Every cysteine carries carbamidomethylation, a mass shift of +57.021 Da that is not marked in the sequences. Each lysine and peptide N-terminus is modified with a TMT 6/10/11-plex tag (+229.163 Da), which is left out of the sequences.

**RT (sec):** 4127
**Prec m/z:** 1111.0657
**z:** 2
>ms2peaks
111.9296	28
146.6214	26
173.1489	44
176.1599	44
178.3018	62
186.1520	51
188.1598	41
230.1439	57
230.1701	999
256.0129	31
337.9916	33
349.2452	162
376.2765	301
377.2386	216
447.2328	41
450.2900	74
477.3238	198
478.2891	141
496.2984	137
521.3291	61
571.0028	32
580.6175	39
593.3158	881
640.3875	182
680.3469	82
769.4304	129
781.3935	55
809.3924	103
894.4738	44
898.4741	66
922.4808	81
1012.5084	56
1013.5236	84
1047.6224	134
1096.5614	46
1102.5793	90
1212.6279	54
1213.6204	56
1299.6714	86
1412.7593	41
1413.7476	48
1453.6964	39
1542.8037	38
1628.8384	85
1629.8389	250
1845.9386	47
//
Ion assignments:
ion	m/z
whole tag	230.1701
b3+	593.3158
y1+	376.2765
b1+	377.2386
y2+	477.3238
y3+	640.3875
a1+	349.2452
b2+	478.2891
y4+	769.4304
b5+	809.3924
y9+	1299.6714
y12+	1628.8384
b4+	680.3469
b6+	922.4808
a2+	450.2900
y5+	898.4741
y6+	1012.5084
a5+	781.3935
y8+	1212.6279
a6+	894.4738
y10+	1412.7593
Top hit: FTN[Deamidated]SELSSLNEEYTK
Assignment confidence: 0.99
Close rivals: none found
Modified residues: deamidation on N3; Calculated monoisotopic mass: 2220.1204 Da; Mass error: -1.6 ppm; Backbone bonds with an ion: 13 of 14

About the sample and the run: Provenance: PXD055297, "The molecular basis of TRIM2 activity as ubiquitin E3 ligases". Species in the dataset: Homo sapiens and Mus musculus. Enzymatic digestion was performed using trypsin. MS/MS fragmentation: HCD.